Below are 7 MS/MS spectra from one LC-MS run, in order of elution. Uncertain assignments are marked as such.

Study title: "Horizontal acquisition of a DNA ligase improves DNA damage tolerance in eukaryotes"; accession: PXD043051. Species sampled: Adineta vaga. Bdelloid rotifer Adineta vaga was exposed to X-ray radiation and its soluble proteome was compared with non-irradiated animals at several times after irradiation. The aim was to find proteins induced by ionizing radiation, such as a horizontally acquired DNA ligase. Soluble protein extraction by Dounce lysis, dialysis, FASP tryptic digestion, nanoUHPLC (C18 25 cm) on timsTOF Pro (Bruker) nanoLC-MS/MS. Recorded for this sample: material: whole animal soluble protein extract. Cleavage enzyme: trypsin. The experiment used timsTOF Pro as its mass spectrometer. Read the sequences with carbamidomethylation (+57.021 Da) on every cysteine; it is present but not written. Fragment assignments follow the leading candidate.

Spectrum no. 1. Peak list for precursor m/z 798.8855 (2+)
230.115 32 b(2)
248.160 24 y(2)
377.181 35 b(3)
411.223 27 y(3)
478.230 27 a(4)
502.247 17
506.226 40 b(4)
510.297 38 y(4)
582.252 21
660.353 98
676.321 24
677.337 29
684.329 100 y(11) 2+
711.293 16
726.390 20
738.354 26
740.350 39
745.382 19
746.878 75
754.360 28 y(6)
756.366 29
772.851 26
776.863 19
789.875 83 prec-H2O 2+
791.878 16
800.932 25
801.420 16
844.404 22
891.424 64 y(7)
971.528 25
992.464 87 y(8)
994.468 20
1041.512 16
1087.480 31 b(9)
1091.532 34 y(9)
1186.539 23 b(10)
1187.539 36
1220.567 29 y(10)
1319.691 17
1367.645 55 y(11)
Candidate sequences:
#1 TQFEVTHDEVYTK	0.99

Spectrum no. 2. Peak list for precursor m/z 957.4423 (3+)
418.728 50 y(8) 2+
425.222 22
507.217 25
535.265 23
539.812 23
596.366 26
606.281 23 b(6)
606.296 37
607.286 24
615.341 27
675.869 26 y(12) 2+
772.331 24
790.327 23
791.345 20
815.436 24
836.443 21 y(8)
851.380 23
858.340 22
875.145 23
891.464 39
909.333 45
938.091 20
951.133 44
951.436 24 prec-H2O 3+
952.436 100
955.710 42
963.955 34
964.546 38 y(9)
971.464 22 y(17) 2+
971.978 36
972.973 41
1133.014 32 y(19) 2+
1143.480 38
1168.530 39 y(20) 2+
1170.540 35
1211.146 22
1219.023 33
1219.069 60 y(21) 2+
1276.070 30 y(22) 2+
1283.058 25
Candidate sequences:
#1 YGVNTACYNDTTCCIIKPHAVAEGR	0.90

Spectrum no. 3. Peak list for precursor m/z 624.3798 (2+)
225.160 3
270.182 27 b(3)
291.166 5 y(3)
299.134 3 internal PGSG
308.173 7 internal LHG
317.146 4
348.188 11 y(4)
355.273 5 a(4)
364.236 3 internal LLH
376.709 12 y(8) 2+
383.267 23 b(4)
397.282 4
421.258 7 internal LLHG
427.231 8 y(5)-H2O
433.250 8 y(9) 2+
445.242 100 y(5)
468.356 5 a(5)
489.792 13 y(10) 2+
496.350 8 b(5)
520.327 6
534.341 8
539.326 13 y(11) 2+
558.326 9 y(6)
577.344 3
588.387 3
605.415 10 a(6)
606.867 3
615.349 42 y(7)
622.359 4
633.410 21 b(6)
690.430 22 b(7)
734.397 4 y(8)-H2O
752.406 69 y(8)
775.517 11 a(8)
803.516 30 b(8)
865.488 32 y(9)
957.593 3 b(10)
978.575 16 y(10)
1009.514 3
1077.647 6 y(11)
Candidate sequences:
#1 GIVLLHGIPGSGK	0.98

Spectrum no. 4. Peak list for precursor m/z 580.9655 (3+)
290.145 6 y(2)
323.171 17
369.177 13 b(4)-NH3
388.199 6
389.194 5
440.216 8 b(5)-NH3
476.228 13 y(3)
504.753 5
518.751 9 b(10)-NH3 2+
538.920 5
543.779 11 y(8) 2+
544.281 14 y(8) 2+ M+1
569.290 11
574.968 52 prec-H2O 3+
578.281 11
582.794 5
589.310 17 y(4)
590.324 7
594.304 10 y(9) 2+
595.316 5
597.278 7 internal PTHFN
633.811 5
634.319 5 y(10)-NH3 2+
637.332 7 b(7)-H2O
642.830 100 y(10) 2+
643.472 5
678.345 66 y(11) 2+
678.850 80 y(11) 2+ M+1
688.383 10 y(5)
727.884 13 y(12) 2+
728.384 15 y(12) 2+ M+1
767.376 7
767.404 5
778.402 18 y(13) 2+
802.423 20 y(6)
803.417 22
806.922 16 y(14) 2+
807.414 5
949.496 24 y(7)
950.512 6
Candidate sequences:
#1 QGTVAPTHFNVIWDR	0.99

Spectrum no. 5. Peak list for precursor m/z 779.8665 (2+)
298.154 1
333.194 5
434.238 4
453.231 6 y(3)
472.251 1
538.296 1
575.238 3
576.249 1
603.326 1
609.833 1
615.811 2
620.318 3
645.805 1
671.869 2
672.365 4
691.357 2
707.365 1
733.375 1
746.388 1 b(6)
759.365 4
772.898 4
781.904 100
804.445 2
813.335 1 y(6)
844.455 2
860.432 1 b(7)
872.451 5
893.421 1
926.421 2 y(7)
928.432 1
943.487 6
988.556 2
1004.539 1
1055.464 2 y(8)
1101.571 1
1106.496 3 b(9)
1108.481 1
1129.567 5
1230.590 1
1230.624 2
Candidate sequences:
#1 ARFEELNMDMFR	0.90

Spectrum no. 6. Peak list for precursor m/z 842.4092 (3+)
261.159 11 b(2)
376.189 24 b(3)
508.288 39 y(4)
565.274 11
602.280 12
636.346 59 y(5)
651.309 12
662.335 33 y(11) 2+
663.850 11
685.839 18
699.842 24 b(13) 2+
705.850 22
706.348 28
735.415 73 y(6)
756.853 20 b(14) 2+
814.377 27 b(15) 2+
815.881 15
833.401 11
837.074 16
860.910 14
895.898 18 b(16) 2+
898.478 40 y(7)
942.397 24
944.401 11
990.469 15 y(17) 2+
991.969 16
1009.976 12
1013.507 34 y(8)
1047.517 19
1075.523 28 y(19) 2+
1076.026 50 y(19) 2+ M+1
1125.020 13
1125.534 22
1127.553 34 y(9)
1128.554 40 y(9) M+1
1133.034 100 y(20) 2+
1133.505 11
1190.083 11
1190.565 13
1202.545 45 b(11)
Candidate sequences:
#1 FIDGLM[+15.9949]IHSGDPVNDYVQYAVR	0.90

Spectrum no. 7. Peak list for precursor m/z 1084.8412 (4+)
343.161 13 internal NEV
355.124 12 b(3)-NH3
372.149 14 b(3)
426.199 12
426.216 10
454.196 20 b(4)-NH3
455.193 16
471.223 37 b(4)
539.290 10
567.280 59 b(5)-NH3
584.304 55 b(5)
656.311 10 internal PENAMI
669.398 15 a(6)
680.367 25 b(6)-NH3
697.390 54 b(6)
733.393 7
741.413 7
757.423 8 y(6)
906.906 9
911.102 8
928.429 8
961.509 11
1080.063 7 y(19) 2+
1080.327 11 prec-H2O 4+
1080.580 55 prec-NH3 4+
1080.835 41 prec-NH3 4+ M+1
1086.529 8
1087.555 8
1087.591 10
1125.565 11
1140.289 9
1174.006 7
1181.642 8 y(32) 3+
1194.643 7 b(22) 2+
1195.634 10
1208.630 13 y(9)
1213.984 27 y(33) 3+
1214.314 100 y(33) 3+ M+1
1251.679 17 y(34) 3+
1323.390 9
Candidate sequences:
#1 QNEVIIPENAMIGDVLVLTKPLGTQVAVNAHQWLEKPDR	0.60